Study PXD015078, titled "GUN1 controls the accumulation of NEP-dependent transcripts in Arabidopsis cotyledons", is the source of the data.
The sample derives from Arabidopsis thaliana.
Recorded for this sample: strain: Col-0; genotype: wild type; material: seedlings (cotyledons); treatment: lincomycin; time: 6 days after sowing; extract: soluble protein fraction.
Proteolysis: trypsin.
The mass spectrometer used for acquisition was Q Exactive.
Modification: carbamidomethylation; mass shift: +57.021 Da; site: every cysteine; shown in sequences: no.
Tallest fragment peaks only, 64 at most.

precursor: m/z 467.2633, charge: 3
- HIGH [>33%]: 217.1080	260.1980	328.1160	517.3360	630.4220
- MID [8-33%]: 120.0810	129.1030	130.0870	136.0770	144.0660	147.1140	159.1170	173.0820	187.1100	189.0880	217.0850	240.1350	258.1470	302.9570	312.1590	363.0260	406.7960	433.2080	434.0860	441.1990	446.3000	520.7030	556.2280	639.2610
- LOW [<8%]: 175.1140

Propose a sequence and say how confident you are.
DTLPDDLLASVLK (0.99)

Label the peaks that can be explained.
129.1030 -> y1-H2O; 130.0870 -> y1-NH3; 147.1140 -> y1; 187.1100 -> int(SV); 189.0880 -> a2; 217.0850 -> b2; 240.1350 -> int(ASV-H2O); 258.1470 -> int(ASV); 260.1980 -> y2; 312.1590 -> b3-H2O; 328.1160 -> int(PDD); 441.1990 -> int(LPDD); 446.3000 -> y4; 517.3360 -> y5; 630.4220 -> y6; 639.2610 -> b6-H2O

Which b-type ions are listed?
b2.

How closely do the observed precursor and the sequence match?
With a calculated m/z of 467.2608, the error comes to +5.3 ppm.

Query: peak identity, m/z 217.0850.
Assignment for m/z 217.0850: b2, i.e. the first 2 residues (DT), charge 1+.